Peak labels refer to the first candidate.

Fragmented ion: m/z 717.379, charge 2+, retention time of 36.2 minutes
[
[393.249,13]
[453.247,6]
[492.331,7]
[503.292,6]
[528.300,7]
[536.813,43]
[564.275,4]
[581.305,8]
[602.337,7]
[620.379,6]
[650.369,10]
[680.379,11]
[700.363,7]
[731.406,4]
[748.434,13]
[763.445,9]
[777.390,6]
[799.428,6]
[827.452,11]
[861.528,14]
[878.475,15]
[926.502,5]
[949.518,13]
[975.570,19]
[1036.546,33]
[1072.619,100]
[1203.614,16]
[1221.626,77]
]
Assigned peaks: 393.249 y3, 453.247 PNIQ internal, 528.300 y9-NH3^2, 536.813 y9^2, 581.305 PNIQQ internal, 602.337 y10^2, 620.379 y5, 680.379 PNIQQV internal, 731.406 y6-NH3, 748.434 y6, 861.528 y7, 975.570 y8, 1072.619 y9
Match: ETMPNIQQVFVK
Conf.: very strong
Monoisotopic mass: 1432.7384 Da; Intensity explained: 53%; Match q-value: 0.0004; Measured neutral mass: 1432.743 Da; Stretches of unproven order: E1-T2, Q8-V9, F10-K12

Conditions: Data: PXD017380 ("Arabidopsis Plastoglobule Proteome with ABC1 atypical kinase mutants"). The sample under study is from Arabidopsis thaliana. Sample conditions: strain: Col-0; time: 2.5 weeks growth; medium: soil, 16 hour photoperiod. The digesting enzyme was trypsin. These spectra were measured on Q Exactive.